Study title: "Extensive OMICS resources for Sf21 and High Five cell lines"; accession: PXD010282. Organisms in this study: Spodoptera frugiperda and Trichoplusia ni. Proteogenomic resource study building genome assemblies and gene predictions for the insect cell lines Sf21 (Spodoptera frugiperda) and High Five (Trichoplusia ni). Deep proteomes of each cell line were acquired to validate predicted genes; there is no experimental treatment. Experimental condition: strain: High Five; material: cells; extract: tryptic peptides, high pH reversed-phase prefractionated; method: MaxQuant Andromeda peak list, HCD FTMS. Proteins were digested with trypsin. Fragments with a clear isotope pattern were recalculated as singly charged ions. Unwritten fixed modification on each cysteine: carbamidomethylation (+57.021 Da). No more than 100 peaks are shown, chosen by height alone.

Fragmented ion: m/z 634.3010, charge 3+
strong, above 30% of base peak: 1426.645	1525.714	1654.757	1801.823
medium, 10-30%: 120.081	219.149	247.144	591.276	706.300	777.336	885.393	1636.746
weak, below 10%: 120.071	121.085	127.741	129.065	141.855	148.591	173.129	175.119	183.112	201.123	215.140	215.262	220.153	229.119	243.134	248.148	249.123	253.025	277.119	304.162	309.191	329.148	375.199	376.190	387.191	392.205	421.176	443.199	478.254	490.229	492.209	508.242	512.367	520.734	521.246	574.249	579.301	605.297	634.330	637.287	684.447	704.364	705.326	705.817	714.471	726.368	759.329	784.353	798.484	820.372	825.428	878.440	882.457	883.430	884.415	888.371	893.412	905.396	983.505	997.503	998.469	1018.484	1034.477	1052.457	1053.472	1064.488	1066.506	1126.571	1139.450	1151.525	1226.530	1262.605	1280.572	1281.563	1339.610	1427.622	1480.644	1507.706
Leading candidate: VFEVSLADLQADTDAER with a sodium ion in place of a proton (+21.982 Da); the site is not settled, 90%
Taxon: Spodoptera frugiperda
Neutral mass: 1899.881 Da
What each peak is: 175.119 -> y1, 304.162 -> y2, 375.199 -> y3, 490.229 -> y4, 591.276 -> y5, 706.300 -> y6, 777.336 -> y7, 905.396 -> y8, 1018.484 -> y9, 1226.530 -> y11, 1339.610 -> y12, 1426.645 -> y13, 1525.714 -> y14, 1654.757 -> y15, 1801.823 -> y16, 247.144 -> b2, 376.190 -> b3, 883.430 -> b8, 574.249 -> y5-NH3, 759.329 -> y7-H2O, 888.371 -> y8-NH3, 1507.706 -> y14-H2O, 1636.746 -> y15-H2O, 219.149 -> a2, 173.129 -> internal-SL-CO, 183.112 -> internal-SL-H2O, 201.123 -> internal-SL, 229.119 -> internal-EV, 249.123 -> internal-FE-CO, 277.119 -> internal-FE, 120.081 -> imm. F, 121.085 -> imm. F iso1, 220.153 -> a2 iso1, 248.148 -> b2 iso1